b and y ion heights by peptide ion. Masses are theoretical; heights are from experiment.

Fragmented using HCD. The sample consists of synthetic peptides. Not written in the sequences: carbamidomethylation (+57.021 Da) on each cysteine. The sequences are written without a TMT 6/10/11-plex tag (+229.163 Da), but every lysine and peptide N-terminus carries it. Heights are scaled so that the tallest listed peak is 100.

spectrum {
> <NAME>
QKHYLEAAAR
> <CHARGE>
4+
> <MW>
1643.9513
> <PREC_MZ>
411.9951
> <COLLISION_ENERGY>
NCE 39
M/Z;rel_int;Ion
426.78;100;b(3) 2+
358.25;46;b(2) 2+
517.27;33;y(5)
388.23;25;y(4)
175.12;20;y(1)
508.31;13;b(4) 2+
630.36;13;y(6)
317.19;9;y(3)
284.85;8;b(3) 3+
246.16;5;y(2)
793.42;3;y(7)
339.21;2;b(4) 3+
629.37;2;b(6) 2+
376.90;1;b(5) 3+
715.49;1;b(2)
}

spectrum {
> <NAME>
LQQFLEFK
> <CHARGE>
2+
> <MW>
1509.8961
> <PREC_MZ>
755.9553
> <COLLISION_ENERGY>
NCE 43
M/Z;rel_int;Ion
343.25;100;b(1)
471.31;84;b(2)
599.37;78;b(3)
523.34;70;y(2)
376.28;63;y(1)
746.44;55;b(4)
652.39;40;y(3)
765.47;29;y(4)
859.52;29;b(5)
988.57;26;b(6)
912.54;23;y(5)
1168.66;9;y(7)
1040.60;8;y(6)
1135.63;5;b(7)
}

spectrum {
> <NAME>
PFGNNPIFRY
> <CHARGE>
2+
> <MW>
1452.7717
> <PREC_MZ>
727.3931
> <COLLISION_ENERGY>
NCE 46
M/Z;rel_int;Ion
759.40;100;b(5)
645.36;66;b(4)
474.29;26;b(2)
531.31;17;b(3)
695.39;15;y(5)
338.18;6;y(2)
485.25;6;y(3)
856.45;6;b(6)
182.08;5;y(1)
980.49;5;y(8)
809.43;4;y(6)
1127.56;4;y(9)
327.22;3;b(1)
923.47;3;y(7)
}

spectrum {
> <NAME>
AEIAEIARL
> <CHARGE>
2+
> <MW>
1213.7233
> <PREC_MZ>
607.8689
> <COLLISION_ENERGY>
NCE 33
M/Z;rel_int;Ion
743.41;100;b(5)
542.32;76;b(8) 2+
472.32;45;y(4)
430.25;37;b(2)
614.37;29;b(4)
785.49;26;y(7)
856.50;25;b(6)
301.21;24;b(1)
543.33;23;b(3)
672.40;20;y(6)
914.53;19;y(8)
927.53;18;b(7)
359.24;9;y(3)
601.37;5;y(5)
288.20;4;y(2)
132.10;2;y(1)
}